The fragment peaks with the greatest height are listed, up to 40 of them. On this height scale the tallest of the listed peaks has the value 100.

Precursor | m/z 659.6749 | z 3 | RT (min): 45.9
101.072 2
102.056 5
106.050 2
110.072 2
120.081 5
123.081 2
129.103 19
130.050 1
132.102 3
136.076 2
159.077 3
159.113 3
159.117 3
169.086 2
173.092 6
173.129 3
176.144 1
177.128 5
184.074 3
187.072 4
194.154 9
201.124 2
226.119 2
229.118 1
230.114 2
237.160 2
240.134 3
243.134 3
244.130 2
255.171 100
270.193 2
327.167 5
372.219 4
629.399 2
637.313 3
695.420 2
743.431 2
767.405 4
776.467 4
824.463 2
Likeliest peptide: GEEKGENQNSKFEVRLL
Reliability: high, 90%
Competing matches: nothing close
Modified residues: none
Chemical formula: C84H137N25O30
Precursor mass error: +3.3 ppm
Intensity explained: 14%
Bonds covered: 5 of 16
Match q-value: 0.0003
From protein: Secretogranin-1 (Chgb, P16014)
Taxon: Mus musculus
Order not fixed by the main ion series: G1-E2, E3-K4, G5-K11, E13-L16
Fragment annotation:
101.07: immonium Q
102.06: immonium E
120.08: immonium F
132.10: y1
159.08: a2
187.07: b2
629.40: y5
767.41: y13^2
776.47: y6

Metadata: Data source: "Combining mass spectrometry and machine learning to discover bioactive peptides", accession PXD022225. Species sampled: Mus musculus. Recorded for this sample: material: brain; strain: C57BL/KS; genotype: Lepr db/+; health: lean control; time: age 15 weeks. The spectra come from peptides that were not subjected to protease digestion. The peptide ions were fragmented by HCD.